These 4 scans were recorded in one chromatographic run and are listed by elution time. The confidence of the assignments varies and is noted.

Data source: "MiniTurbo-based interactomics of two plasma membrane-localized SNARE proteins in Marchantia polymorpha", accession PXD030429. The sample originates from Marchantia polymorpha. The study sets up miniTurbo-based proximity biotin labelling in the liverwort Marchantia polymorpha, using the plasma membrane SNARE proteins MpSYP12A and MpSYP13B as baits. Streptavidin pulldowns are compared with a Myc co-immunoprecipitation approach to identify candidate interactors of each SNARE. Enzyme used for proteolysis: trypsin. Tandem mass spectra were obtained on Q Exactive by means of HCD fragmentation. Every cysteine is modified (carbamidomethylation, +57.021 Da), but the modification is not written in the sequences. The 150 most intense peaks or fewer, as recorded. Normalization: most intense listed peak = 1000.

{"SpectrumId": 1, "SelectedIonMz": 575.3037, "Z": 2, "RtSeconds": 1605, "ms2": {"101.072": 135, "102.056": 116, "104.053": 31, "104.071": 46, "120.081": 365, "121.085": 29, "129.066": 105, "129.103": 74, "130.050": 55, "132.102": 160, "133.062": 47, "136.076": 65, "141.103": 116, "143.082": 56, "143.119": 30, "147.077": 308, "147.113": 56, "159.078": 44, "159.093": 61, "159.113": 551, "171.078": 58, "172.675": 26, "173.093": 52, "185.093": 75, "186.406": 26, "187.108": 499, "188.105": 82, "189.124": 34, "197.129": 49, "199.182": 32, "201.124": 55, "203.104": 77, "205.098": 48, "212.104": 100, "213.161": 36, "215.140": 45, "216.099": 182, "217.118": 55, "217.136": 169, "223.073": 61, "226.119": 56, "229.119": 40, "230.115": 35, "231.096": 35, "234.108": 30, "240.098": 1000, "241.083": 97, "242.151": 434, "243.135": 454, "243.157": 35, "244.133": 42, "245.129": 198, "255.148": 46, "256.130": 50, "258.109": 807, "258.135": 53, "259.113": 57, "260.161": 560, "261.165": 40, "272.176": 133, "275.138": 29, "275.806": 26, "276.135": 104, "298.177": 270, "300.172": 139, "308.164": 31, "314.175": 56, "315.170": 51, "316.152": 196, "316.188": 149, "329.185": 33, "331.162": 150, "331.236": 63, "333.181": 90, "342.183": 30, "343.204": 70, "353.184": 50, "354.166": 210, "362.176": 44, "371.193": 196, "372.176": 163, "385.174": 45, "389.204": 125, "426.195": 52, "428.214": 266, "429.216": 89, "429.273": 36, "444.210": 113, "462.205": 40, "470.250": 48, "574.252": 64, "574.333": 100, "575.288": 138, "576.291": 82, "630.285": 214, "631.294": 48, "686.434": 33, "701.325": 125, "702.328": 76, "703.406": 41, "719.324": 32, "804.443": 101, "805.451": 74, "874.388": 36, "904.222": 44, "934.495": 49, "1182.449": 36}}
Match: no peptide assigned
Observed mass: 1148.593 Da

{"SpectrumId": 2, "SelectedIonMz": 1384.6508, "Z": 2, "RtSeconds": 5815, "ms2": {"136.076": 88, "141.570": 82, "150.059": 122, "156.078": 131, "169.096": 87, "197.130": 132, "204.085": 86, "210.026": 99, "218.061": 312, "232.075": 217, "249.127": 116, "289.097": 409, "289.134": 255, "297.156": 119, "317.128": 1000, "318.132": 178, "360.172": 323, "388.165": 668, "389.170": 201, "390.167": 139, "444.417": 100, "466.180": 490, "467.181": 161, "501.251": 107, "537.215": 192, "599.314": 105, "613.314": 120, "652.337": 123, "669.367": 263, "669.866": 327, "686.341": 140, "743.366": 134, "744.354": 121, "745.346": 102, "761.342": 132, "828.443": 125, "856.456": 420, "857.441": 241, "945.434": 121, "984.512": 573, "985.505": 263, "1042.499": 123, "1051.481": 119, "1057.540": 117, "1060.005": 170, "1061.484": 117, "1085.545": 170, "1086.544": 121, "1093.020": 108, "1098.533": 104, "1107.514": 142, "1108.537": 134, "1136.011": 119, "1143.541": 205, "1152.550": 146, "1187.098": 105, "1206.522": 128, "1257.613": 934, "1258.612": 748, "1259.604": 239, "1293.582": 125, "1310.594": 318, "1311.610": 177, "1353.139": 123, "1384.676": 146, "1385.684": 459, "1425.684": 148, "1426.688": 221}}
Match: no peptide assigned
Observed mass: 2767.287 Da

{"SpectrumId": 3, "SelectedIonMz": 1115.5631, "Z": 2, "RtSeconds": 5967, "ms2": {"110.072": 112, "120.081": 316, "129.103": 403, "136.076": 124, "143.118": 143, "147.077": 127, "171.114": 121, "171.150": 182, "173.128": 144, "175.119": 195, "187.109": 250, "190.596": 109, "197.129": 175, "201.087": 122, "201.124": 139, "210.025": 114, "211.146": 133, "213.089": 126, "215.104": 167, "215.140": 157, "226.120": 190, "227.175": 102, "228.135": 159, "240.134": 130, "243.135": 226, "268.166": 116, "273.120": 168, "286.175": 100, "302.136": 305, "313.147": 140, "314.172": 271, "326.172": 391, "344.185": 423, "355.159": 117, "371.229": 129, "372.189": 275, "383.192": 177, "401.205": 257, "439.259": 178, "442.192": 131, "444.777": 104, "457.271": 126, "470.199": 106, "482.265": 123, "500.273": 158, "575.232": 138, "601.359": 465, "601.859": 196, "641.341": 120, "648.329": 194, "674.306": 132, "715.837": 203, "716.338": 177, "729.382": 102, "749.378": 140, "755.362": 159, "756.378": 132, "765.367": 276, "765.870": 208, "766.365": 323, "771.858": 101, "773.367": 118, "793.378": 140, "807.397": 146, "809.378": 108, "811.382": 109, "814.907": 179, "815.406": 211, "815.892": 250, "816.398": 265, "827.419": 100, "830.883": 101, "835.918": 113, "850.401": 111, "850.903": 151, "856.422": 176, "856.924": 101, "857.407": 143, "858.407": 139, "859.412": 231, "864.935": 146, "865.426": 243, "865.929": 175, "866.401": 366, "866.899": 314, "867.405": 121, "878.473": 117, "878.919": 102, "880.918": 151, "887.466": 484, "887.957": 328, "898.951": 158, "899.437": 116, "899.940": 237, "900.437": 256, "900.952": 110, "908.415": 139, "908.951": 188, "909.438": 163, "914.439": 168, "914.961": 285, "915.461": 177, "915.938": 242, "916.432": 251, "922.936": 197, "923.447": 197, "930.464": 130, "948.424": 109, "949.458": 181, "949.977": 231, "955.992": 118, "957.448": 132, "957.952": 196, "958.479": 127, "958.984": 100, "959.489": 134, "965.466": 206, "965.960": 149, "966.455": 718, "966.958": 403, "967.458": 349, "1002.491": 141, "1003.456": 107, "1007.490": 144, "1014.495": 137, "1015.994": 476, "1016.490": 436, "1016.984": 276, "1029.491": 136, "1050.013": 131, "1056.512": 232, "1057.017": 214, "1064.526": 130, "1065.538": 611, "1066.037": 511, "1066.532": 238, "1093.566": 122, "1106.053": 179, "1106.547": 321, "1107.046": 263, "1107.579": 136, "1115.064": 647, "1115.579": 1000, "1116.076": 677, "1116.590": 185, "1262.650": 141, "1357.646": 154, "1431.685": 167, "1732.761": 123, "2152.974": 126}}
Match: unassigned
Observed mass: 2229.112 Da

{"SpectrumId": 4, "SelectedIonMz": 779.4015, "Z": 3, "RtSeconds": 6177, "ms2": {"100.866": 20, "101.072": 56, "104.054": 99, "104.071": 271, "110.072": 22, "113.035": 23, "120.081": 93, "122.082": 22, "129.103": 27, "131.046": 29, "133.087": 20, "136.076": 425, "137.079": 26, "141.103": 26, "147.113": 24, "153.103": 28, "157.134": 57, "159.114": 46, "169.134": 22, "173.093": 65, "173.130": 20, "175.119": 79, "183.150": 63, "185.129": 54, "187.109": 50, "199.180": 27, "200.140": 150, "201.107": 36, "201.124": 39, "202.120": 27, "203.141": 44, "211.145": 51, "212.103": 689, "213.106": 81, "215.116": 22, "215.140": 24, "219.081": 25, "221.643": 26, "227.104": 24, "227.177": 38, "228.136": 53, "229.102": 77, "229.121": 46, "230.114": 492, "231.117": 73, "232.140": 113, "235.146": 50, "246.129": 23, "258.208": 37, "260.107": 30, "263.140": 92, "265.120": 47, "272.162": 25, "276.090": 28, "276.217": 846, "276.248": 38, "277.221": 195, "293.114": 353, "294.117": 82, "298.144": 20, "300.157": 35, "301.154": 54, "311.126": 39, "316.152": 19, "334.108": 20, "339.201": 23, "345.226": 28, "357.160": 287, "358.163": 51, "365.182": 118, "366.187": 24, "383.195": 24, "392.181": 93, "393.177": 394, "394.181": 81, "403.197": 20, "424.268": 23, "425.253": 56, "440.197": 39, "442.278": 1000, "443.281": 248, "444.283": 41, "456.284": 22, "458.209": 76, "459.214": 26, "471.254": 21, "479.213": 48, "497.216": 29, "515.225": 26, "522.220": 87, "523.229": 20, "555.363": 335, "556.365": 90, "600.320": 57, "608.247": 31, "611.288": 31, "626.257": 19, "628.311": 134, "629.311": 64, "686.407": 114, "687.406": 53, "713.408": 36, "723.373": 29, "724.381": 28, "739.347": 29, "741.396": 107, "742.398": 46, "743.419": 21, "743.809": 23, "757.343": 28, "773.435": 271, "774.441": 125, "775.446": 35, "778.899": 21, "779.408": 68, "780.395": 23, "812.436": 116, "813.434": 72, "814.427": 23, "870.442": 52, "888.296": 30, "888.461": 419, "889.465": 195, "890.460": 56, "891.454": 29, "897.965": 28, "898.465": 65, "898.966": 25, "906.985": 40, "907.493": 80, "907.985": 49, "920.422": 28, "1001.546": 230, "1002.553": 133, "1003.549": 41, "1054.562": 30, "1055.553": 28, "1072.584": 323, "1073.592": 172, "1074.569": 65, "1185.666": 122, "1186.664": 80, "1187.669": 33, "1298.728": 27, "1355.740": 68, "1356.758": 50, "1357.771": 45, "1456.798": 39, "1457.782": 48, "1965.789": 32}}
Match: no confident match
Observed mass: 2335.183 Da